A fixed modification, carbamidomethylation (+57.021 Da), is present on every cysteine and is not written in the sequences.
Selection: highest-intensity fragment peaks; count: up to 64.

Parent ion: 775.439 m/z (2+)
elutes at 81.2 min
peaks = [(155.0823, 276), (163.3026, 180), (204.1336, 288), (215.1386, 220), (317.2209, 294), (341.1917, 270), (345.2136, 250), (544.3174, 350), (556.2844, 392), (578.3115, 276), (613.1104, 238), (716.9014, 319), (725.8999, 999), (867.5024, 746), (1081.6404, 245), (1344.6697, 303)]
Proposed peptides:
#1 VPGTNTIVVIAGSHGK (0.90)
Modifications: none | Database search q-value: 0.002 | Species: Aquifex aeolicus | Order not fixed by the main ion series: P2-N5, T6-I7, V8-I10, A11-S13, G15-K16
Labelled peaks: 155.08 [internal-PG], 204.13 [y2], 215.14 [internal-TI], 341.19 [y3], 556.28 [y6], 716.90 [y15-H2O²⁺], 725.90 [y15²⁺], 867.50 [y9], 1081.64 [y11]

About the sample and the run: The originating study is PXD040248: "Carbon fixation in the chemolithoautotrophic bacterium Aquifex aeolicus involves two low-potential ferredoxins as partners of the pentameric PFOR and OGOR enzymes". The sample was obtained from Aquifex aeolicus. Conditions of this sample: strain: VF5; material: cells; medium: SME mineral medium with thiosulfate under H2/CO2; time: late exponential phase; extract: total protein extract (5% SDS), S-Trap digestion. Digestion protease: trypsin. The measurements used Q Exactive as the mass spectrometer and HCD for fragmentation.